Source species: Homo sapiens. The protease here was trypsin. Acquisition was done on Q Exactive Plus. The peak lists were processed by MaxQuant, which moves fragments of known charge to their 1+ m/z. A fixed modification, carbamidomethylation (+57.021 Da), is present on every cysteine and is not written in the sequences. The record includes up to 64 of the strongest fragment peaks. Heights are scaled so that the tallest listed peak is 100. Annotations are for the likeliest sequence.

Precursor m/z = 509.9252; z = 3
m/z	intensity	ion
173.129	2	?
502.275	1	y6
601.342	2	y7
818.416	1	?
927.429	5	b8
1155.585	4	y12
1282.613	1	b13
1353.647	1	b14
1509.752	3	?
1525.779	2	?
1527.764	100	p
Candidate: [Acetyl]-SSRPGREDVGAAGAR
Probability: 0.90
Alternative assignments: none
Mods: acetylation on the N-terminus
Formula: C60H102N24O23
Theoretical neutral mass: 1526.7550 Da
Share of listed intensity explained: 94%
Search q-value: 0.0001
Protein match: Retinitis pigmentosa 9 protein (RP9, Q8TA86)
Protein's organism: Homo sapiens
Neutral mass: 1526.754 Da